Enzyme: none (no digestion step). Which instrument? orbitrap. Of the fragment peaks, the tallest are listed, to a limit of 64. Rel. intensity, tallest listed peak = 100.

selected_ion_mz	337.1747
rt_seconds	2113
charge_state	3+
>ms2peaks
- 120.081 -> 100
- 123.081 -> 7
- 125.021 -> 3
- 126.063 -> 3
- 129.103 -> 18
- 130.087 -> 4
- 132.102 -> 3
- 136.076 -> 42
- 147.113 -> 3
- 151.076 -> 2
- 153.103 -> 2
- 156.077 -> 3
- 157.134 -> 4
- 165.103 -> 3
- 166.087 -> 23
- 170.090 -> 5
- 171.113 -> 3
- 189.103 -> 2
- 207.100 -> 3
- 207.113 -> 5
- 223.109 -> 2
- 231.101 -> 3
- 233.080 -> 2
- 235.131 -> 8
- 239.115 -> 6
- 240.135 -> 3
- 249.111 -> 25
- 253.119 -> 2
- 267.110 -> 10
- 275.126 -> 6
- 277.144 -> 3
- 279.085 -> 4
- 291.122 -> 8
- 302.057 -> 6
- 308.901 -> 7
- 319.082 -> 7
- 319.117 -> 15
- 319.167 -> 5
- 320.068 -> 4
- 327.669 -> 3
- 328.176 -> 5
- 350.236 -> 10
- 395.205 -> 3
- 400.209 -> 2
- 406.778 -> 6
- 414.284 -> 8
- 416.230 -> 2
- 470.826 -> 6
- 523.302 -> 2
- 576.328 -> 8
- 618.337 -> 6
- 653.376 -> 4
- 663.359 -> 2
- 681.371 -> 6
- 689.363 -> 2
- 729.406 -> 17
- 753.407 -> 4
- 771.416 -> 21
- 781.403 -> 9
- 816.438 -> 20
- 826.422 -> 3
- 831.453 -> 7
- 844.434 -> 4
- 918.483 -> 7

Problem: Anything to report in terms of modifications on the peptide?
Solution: None.

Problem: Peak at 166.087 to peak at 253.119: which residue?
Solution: It works out to 87.032, which fits serine (S) (residue mass 87.032).

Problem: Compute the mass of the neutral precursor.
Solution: 1008.502 Da [(m/z − 1.00728) × 3].

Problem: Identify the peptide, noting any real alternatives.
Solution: HEKKAYSF [0.98]

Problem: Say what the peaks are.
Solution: immonium F 120.081, immonium Y 136.076, y1 166.087, b3-H2O++ 189.103, a2 239.115, y2 253.119, b2 267.110, b3 395.205, b4 523.302, b5-H2O 576.328, a7 816.438, b7-H2O 826.422, b7 844.434

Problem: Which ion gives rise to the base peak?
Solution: m/z 120.081 corresponds to immonium F, i.e. the immonium ion of phenylalanine.

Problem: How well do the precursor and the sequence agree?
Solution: From the calculated m/z, 337.1749, an error of -0.6 ppm follows.